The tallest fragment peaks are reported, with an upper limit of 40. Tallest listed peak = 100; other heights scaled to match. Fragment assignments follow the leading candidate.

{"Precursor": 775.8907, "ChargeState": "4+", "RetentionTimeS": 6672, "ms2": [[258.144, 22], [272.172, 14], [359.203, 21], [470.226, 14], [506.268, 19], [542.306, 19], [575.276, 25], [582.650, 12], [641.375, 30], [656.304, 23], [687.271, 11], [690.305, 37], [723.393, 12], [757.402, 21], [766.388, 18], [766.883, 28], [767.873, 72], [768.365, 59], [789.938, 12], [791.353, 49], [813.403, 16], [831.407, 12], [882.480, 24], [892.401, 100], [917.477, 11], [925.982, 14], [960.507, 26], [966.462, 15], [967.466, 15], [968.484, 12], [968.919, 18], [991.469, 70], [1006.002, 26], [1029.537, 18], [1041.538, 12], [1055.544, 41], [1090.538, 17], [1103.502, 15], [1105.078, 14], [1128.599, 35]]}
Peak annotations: 272.172 -> y2 +PR | 359.203 -> y3 +S | 575.276 -> y5 +SE | 690.305 -> y6 +D | 791.353 -> y7 +T | 892.401 -> y8 +T | 991.469 -> y9 +V | 1090.538 -> y10 +V | 542.306 -> b6 | 641.375 -> b7 +V | 1029.537 -> b11 | 1128.599 -> b12 +V | 789.938 -> b16(2+) | 882.480 -> b19(2+) +GGA | 925.982 -> b20(2+) +S | 1006.002 -> b21(2+) +C(+57.02) | 1055.544 -> b22(2+) +V | 1105.078 -> b23(2+) +V | 506.268 -> b11-H2O(2+) | 917.477 -> b20-NH3(2+) | 258.144 -> int. VTG
Match: RGGSALVTGTEVKPPQGGASC(+57.02)VVTTDSESPR, confident
Mods: carbamidomethylation on C21; Formula: C127H214N40O48S; Monoisotopic mass: 3099.5255 Da; Error: +2.6 ppm; Bonds covered: 15 of 30; Order not shown by the fragments: R1-L6, T8-E11, K13-Q16, G17-A19, S27-E28, P30-R31

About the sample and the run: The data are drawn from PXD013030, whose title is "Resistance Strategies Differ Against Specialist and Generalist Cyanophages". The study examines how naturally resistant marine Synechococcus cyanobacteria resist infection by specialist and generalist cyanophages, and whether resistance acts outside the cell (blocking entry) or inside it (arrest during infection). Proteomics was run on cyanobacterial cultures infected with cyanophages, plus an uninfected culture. Recorded for this sample: organism: Synechococcus; treatment: cyanophage infection. Protease used: trypsin. The fragmentation method was HCD, and the measurements were made on Q Exactive.